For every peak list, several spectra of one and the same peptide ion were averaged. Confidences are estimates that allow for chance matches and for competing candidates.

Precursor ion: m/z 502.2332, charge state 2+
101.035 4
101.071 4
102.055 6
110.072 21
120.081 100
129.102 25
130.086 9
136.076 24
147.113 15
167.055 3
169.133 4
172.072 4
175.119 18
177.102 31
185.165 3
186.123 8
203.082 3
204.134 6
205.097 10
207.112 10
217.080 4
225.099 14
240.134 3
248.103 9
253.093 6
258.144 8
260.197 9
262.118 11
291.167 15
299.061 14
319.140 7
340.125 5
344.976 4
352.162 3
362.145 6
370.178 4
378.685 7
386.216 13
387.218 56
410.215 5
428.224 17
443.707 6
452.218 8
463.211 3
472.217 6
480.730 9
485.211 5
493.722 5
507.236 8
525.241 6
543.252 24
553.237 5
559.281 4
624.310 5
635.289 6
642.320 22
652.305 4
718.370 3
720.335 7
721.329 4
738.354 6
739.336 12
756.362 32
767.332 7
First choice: [+43.0058]-GFNVDHSGK (99%)
Calculated monoisotopic mass: 1002.4519 Da | Taxon: Escherichia coli
Assigned peaks: 101.035 b1, 110.072 immonium H, 120.081 immonium F, 129.102 y1-H2O, 130.086 y1-NH3, 147.113 y1, 186.123 y2-H2O, 204.134 y2, 225.099 int HS, 248.103 b2, 253.093 int DH, 262.118 int FN, 291.167 y3, 340.125 int DHS, 352.162 int VDH, 362.145 b3, 378.685 y7++, 410.215 y4-H2O, 428.224 y4, 443.707 y8-NH3++, 452.218 y8++, 493.722 prec-NH3++, 525.241 y5-H2O, 543.252 y5, 624.310 y6-H2O, 642.320 y6, 738.354 y7-H2O, 739.336 y7-NH3, 756.362 y7

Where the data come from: The analysed material came from Escherichia coli. Which fragmentation method? HCD.